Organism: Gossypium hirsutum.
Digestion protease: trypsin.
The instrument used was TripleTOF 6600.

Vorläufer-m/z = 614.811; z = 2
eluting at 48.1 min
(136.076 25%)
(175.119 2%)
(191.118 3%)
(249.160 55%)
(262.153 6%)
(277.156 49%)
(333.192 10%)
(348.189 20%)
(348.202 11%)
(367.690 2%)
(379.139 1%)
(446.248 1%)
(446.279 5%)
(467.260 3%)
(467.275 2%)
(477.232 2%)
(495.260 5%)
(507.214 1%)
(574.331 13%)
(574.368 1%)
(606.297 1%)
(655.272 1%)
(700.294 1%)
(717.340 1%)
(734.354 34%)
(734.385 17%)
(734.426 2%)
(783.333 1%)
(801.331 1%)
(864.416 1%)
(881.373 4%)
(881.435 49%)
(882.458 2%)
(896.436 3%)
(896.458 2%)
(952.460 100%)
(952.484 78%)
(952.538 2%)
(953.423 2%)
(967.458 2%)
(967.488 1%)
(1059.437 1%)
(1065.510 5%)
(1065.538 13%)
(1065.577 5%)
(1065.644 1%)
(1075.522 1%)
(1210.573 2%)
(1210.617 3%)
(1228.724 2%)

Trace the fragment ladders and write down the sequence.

With m/z 614.811 and charge 2+, the precursor has a neutral mass of 1227.607 Da.

The y-ion series, read from the C-terminus, with a start of 19.018 (water plus a proton):
y1 175.119: +156.101 = R
y2 262.153: +87.034 = S
y3 333.192: +71.039 = A
y4 446.279: +113.087 = L/I
y5 574.331: +128.052 = Q
y6 734.354: +160.023 = C(+57.02)
y7 881.435: +147.081 = F
y8 952.460: +71.025 = A
y9 1065.538: +113.078 = L/I
Taking the last y ion from MH+ leaves 163.08 = Y

b series (read from the N-terminus; start 1.007, a proton):
b2 277.156: +276.149 = maybe L/I + Y; order not shown
b3 348.189: +71.033 = A
b4 495.260: +147.071 = F
b ion 896.436: +401.176 = residues left unassigned
b ion 967.458: +71.022 = A
Last b ion to whole peptide (MH+, less water): 243.15 = maybe R + S; order not shown

Result: YLAFC(cam)QIASR, 1227.607 Da (calculated). Telling L from I takes more than these masses.

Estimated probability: 99%
Ions assigned: 952.460: y8 | 249.160: a2 | 881.435: y7 | 277.156: b2 | 734.354: y6 | 136.076: imm. Y | 348.189: b3 | 1065.538: y9 | 574.331: y5 | 333.192: y3 | 262.153: y2 | 446.279: y4 | 495.260: b4 | 896.436: b7 | 367.690: y6++ | 175.119: y1 | 967.458: b8 | 606.297: p-NH3++ | 717.340: y6-NH3 | 864.416: y7-NH3